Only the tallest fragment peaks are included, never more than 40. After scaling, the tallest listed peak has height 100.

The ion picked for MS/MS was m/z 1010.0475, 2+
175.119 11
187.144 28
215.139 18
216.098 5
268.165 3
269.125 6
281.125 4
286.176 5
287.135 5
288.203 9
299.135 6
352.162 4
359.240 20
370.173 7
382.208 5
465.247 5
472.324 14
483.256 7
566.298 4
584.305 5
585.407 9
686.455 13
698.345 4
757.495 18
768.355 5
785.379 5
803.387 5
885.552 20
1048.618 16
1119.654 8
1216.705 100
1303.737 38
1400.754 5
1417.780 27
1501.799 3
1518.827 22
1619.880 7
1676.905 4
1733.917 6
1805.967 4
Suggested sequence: TLAGGTTNSPAYQATLLALR
Match probability: 0.99
Elemental formula: C88H147N25O29
Precursor mass error: +0.4 ppm
Matched intensity: 94%
Precursor neutral mass: 2018.080 Da
Order not shown by the fragments: T1-L2
What each peak is: y1 (175.119), y2 (288.203), y3 (359.240), y4 (472.324), y5 (585.407), y6 (686.455), y7 (757.495), y8 (885.552), y9 (1048.618), y10 (1119.654), y11 (1216.705), y12 (1303.737), y13 (1417.780), y14 (1518.827), y15 (1619.880), y16 (1676.905), y17 (1733.917), b2 (215.139), b3 (286.176), b9 (803.387), y13-NH3 (1400.754), y14-NH3 (1501.799), b3-H2O (268.165), b5-H2O (382.208), b6-H2O (483.256), b7-H2O (584.305), b8-H2O (698.345), b9-H2O (785.379), a2 (187.144), internal TN (216.098), internal NSP-H2O (281.125), internal AGGT (287.135), internal NSP (299.135), internal NSPA (370.173)

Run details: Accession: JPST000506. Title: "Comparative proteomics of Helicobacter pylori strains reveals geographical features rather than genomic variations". The proteins were cleaved with trypsin.